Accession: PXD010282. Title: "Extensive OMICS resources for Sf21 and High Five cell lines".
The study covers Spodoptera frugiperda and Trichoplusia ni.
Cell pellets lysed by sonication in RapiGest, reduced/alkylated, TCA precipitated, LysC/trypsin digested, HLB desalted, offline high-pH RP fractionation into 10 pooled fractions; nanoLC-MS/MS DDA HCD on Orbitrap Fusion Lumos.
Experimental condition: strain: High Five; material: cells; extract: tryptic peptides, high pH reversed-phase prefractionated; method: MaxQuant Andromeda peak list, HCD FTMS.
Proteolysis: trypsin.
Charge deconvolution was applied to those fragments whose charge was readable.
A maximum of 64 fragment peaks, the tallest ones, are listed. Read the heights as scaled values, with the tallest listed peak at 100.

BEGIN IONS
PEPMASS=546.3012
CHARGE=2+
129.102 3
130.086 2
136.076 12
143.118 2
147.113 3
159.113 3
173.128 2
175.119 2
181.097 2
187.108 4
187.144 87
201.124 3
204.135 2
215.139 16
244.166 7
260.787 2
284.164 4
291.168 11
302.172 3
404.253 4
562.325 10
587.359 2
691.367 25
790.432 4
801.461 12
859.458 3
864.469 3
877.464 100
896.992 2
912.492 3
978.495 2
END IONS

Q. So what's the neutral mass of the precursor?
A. 1090.588 Da, where the mass equals 2 times (m/z − 1.00728).

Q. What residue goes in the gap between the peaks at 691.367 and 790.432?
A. Between the peaks lies a gap of 99.065, matching valine (V), for which the residue mass is 99.068.

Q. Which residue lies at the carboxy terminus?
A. K, lysine.

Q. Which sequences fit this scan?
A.
* TISVESALSGK | very strong, 99%

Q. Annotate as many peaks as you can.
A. y9 at 877.46; a2 at 187.14; y7 at 691.37; b2 at 215.14; y3 at 291.17; y6 at 562.33; y8 at 790.43; y4 at 404.25; b3-18 at 284.16; y2-17 at 187.11; y1-18 at 129.10; y1 at 147.11; y9-18 at 859.46; b3 at 302.17; int. IS at 201.12; y2 at 204.14; int. IS-28 at 173.13; y1-17 at 130.09

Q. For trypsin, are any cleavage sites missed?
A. No missed cleavages.

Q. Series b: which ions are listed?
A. b2 and b3.